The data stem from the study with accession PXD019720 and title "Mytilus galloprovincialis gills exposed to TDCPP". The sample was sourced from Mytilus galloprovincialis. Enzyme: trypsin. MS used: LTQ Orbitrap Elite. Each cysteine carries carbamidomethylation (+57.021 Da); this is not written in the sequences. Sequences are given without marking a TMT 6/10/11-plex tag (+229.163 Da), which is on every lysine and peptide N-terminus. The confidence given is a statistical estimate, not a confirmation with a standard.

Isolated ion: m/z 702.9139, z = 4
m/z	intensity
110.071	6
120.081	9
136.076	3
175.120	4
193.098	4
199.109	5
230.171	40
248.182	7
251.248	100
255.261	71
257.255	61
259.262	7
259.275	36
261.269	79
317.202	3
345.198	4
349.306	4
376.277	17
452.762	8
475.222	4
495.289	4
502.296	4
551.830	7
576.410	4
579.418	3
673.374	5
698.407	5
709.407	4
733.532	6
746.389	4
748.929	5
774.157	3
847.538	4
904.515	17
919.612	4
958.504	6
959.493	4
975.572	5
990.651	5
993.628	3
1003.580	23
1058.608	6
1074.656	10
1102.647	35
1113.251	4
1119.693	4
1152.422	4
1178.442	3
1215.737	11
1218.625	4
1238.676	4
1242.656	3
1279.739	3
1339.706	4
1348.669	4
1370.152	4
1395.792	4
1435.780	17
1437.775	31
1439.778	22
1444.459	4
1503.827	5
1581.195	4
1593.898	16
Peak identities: 376.277 (y1), 733.532 (y2), 919.612 (y3), 990.651 (y4), 1119.693 (y5), 1395.792 (y7), 698.407 (y7^2), 748.929 (y8^2), 1593.898 (y9), 345.198 (b1), 904.515 (b4), 452.762 (b4^2), 1003.580 (b5), 502.296 (b5^2), 1102.647 (b6), 551.830 (b6^2), 1215.737 (b7), 317.202 (a1), 1074.656 (a6), 475.222 (internal PTFE), 120.081 (imm. F), 230.171 (tag ion)
Call: DKSDVVIPTFEEAWKK (prob. 99%)
PTMs: only the fixed ones; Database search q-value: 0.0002; Observed mass: 2807.626 Da; Order not fixed by the main ion series: K2-D4, F10-E11